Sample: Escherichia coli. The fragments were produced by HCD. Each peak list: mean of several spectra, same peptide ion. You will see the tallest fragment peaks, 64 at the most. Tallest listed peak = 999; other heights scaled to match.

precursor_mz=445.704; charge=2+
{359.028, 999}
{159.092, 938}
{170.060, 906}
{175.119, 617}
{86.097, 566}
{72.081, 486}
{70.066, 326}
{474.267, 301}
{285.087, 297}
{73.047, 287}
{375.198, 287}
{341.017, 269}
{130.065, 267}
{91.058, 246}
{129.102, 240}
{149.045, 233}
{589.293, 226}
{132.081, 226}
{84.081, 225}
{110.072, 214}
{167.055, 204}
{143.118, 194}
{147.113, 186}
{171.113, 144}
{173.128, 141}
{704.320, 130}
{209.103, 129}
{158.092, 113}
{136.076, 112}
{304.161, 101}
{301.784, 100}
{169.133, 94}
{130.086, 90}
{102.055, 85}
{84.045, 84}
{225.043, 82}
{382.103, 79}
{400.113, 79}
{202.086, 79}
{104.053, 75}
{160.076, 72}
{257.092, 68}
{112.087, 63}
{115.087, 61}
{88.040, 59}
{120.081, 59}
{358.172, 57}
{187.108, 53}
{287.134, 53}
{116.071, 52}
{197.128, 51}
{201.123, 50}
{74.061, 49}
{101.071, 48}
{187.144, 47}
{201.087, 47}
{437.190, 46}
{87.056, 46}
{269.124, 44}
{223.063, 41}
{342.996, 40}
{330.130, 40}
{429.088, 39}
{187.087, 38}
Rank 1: WDDVAER
Est. probability: 99%
Formula: C38H55N11O14
Intensity explained: 32%
Bond coverage: 6 of 6
Stretches of unproven order: none
Fragment matches:
{359.028, 999} = none
{159.092, 938} = W immonium
{170.060, 906} = none
{175.119, 617} = y1
{86.097, 566} = none
{72.081, 486} = V immonium
{70.066, 326} = none
{474.267, 301} = y4
{285.087, 297} = none
{73.047, 287} = none
{375.198, 287} = y3
{341.017, 269} = none
{130.065, 267} = none
{91.058, 246} = none
{129.102, 240} = none
{149.045, 233} = none
{589.293, 226} = y5
{132.081, 226} = none
{84.081, 225} = none
{110.072, 214} = none
{167.055, 204} = none
{143.118, 194} = none
{147.113, 186} = none
{171.113, 144} = none
{173.128, 141} = none
{704.320, 130} = y6
{209.103, 129} = none
{158.092, 113} = y1-NH3
{136.076, 112} = none
{304.161, 101} = y2
{301.784, 100} = none
{169.133, 94} = none
{130.086, 90} = none
{102.055, 85} = E immonium
{84.045, 84} = E-H2O immonium
{225.043, 82} = none
{382.103, 79} = none
{400.113, 79} = none
{202.086, 79} = none
{104.053, 75} = none
{160.076, 72} = none
{257.092, 68} = none
{112.087, 63} = R-NH3 immonium
{115.087, 61} = none
{88.040, 59} = D immonium
{120.081, 59} = none
{358.172, 57} = y3-NH3
{187.108, 53} = none
{287.134, 53} = y2-NH3
{116.071, 52} = none
{197.128, 51} = none
{201.123, 50} = none
{74.061, 49} = none
{101.071, 48} = none
{187.144, 47} = none
{201.087, 47} = none
{437.190, 46} = precursor-NH3 2+
{87.056, 46} = none
{269.124, 44} = none
{223.063, 41} = none
{342.996, 40} = none
{330.130, 40} = int DDV
{429.088, 39} = none
{187.087, 38} = none